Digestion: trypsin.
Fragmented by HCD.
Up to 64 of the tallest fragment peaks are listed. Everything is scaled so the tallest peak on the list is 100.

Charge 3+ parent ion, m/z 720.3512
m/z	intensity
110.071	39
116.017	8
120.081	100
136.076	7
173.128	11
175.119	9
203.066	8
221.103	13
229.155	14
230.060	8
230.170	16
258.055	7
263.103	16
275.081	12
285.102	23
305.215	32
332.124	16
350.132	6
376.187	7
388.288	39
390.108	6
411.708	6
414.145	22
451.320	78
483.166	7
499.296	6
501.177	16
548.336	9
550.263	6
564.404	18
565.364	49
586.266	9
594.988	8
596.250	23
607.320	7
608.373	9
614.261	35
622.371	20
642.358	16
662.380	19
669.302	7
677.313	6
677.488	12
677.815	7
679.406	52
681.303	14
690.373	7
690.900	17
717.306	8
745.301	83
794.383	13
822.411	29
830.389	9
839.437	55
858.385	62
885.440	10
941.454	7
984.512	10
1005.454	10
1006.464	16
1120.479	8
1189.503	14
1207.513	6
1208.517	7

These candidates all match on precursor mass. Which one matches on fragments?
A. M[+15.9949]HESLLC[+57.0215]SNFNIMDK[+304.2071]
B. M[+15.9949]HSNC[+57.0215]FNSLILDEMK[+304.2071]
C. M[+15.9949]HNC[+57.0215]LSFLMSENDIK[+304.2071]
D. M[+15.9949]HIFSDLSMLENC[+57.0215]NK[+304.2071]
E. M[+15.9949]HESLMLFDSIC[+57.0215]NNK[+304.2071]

E - M[+15.9949]HESLMLFDSIC[+57.0215]NNK[+304.2071]. Matches (b and y ions) = 5 for A, 2 for B, 3 for C, 4 for D and 13 for E.

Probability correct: 99%
Ion assignments:
ion	m/z
Imm-H	110.071
Imm-F	120.081
DS internal	203.066
b2-64	221.103
FD internal	263.103
C[+57.0215]N internal	275.081
b2	285.102
whole tag	305.215
LFD internal	376.187
y4-17^2	411.708
b3	414.145
y1	451.320
b4-18	483.166
b4	501.177
y2-17	548.336
b5-64	550.263
y2	565.364
a5	586.266
b5-18	596.250
b5	614.261
y3-17	662.380
y3	679.406
b6-64	681.303
a6	717.306
b6	745.301
b7-64	794.383
y4-17	822.411
a7	830.389
y4	839.437
b7	858.385
b8-64	941.454
b8	1005.454
b9	1120.479
b10-18	1189.503
b10	1207.513
b10 M+1	1208.517